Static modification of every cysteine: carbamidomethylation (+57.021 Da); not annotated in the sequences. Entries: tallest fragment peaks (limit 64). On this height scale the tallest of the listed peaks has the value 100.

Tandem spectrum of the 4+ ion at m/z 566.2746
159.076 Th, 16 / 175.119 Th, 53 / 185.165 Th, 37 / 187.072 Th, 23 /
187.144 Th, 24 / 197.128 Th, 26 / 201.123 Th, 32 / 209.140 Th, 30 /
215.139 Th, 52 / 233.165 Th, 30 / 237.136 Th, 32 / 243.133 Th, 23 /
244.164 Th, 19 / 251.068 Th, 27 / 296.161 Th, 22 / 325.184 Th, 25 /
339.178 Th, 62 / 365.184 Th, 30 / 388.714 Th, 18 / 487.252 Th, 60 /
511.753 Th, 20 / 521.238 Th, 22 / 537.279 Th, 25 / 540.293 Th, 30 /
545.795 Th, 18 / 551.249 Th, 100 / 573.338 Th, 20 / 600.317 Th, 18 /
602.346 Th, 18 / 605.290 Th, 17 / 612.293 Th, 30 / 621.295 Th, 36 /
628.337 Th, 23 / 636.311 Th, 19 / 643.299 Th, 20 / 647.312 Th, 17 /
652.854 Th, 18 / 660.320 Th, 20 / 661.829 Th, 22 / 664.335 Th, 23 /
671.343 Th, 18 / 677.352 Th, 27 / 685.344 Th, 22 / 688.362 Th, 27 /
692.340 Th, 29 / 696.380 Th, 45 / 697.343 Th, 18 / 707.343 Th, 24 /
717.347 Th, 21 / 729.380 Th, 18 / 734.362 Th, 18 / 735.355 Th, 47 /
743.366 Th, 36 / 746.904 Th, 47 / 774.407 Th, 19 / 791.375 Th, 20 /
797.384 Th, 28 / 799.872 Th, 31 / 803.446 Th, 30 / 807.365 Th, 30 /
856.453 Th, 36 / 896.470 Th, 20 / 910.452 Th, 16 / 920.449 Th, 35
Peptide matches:
#1 LFDKNNDGHISVEELGEAM(ox)K | probable, 90%
Chemical formula: C96H152N26O35S
Precursor error: +2.6 ppm
Explained intensity: 27%
Cleavages seen: 6 of 19
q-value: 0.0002
Order not fixed by the main ion series: L1-H9, I10-S11, V12-E13, G16-E17, A18-K20
Peak assignments: 233.17 = a_2, 365.18 = y_3, 487.25 = b_4-17, 521.24 = b_9(2+), 551.25 = y_5, 600.32 = b_5-18, 612.29 = b_11-18(2+), 621.30 = b_11(2+), 647.31 = y_6-17, 661.83 = b_12-18(2+), 664.34 = y_6, 729.38 = y_7-64, 735.36 = b_13(2+), 799.87 = b_14(2+)

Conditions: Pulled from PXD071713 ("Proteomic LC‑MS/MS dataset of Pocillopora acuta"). Sampled organism(s): Pocillopora acuta. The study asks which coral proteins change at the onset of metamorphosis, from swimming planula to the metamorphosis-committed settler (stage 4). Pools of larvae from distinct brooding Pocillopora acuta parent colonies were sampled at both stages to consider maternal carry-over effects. Experimental condition: material: whole larvae (pool of 10); time: planula larva. The sample was digested using trypsin. Spectra were recorded on Q Exactive HF using HCD fragmentation.